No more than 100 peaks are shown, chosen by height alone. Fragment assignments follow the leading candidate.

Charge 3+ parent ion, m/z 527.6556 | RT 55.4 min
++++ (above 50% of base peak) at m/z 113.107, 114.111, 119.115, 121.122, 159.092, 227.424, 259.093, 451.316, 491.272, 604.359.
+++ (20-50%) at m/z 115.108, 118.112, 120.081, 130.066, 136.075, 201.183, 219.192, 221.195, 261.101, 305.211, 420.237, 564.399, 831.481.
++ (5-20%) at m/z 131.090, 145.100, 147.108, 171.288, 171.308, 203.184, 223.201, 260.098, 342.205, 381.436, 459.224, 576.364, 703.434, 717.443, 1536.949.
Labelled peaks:
113.107,reporter
114.111,reporter
115.108,reporter
118.112,reporter
119.115,reporter
121.122,reporter
159.092,W immonium
305.211,intact tag
420.237,b1
451.316,y1
491.272,b2
564.399,y2
576.364,a3
604.359,b3
717.443,b4
831.481,b5
Sequence: (itraq8)-DALLNWLK(itraq8)
Match probability: 0.99
Lower-ranked matches: none
Modifications: an iTRAQ 8-plex tag on the N-terminus and an iTRAQ 8-plex tag on K8
Theoretical neutral mass: 1579.9547 Da
Mass error: -6.2 ppm
Explained intensity: 59%
Bond coverage: 7 of 7
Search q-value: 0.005
Precursor neutral mass: 1579.945 Da

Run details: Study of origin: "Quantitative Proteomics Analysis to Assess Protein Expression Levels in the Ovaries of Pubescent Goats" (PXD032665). Taxonomy: Capra hircus. Proteins were proteolysed with trypsin. The mass spectrometer was Q Exactive HF.